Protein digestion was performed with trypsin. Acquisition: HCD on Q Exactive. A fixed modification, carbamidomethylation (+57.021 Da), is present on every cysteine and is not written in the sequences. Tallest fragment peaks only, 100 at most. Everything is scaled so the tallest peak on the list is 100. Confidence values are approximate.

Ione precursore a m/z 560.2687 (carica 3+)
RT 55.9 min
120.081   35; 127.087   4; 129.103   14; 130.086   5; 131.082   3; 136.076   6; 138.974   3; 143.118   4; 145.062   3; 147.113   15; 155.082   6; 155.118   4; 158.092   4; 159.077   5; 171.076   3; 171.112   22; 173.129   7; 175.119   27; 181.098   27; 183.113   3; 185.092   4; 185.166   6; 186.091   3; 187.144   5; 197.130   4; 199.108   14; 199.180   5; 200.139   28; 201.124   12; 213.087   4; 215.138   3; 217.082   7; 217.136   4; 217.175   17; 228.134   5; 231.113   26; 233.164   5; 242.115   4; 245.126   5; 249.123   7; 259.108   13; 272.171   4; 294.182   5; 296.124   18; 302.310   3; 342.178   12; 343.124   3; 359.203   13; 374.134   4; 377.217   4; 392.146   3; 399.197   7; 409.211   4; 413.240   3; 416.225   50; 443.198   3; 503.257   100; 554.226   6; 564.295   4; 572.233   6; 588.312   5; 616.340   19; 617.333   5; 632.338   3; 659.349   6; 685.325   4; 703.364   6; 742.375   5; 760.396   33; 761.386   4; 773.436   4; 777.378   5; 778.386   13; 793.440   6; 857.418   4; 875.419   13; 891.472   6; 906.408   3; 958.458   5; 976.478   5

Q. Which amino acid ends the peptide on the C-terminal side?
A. Arginine, R.

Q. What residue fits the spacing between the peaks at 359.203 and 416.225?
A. A residue mass of 57.021, that of glycine (G), matches the observed gap of 57.022.

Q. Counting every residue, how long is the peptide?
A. It has 16 residues.

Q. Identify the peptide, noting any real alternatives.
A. EFDPTITDGSLSGPSR
Confidence: firm

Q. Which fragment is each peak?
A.
175.119  y1
359.203  y3
416.225  y4
503.257  y5
616.340  y6
703.364  y7
760.396  y8
875.419  y9
976.478  y10
392.146  b3
158.092  y1-NH3
245.126  y2-NH3
342.178  y3-NH3
399.197  y4-NH3
742.375  y8-H2O
857.418  y9-H2O
958.458  y10-H2O
259.108  b2-H2O
374.134  b3-H2O
572.233  b5-H2O
685.325  b6-H2O
249.123  a2
127.087  GP-CO internal
145.062  GS internal
155.082  GP internal
171.112  PT-CO internal
173.129  SL-CO internal
181.098  PT-H2O internal
183.113  SL-H2O internal
185.092  PS internal
187.144  TI-CO internal
197.130  TI-H2O internal
199.108  PT internal
201.124  SL internal
213.087  DP internal
215.138  TI internal
217.082  TD internal
242.115  SGP internal
413.240  PTIT internal
120.081  imm. F

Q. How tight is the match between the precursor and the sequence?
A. The calculated m/z equals 560.2688; accordingly, the error equals -0.2 ppm.

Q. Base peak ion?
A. m/z 503.257 = y5; the last 5 residues (SGPSR), charge 1+.

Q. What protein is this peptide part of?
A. Caldesmon 1 (Cald1, E9QA15), residues 120 to 135.